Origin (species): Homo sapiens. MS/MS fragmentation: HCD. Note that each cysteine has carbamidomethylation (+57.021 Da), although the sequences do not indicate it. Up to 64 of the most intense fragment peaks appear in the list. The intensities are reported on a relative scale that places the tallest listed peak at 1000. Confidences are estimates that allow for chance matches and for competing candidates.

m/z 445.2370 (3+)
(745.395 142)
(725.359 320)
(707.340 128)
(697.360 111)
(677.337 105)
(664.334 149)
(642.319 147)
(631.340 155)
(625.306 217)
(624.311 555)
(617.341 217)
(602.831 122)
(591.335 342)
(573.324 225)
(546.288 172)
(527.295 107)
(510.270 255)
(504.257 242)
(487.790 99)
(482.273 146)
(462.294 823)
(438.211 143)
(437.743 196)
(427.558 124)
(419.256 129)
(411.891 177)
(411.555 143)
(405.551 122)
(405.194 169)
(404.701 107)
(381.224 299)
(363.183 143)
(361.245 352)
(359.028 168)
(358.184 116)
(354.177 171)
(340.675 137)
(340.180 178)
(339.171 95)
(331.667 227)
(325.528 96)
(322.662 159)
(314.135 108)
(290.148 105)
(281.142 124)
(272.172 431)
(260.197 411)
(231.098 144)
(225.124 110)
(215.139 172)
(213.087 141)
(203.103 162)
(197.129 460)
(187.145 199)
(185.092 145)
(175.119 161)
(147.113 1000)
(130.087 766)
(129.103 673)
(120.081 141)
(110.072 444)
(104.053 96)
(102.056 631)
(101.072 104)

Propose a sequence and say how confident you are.
ELRENTQ[+0.9840]TTIK, probability 99%

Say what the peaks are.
[(147.113, "y_1"), (462.294, "y_4"), (130.087, "y_1-NH3"), (129.103, "y_1-H2O"), (102.056, "a_1"), (624.311, "b_5-H2O"), (260.197, "y_2"), (361.245, "y_3"), (591.335, "y_5"), (725.359, "b_6-H2O"), (381.224, "b_3-H2O"), (510.270, "b_4-H2O"), (573.324, "y_5-H2O"), (546.288, "y_9(2+)"), (215.139, "a_2"), (203.103, "internal TT"), (642.319, "b_5"), (185.092, "internal TT-H2O"), (231.098, "internal TQ[+0.9840]"), (363.183, "b_6-H2O(2+)"), (213.087, "internal TQ[+0.9840]-H2O"), (602.831, "y_10(2+)"), (225.124, "b_2-H2O")]

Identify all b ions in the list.
b5.

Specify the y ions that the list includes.
y1, y2, y3, y4, y5, y9 and y10.

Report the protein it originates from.
Heterogeneous nuclear ribonucleoprotein K (HNRNPK, P61978), residues 169 to 179.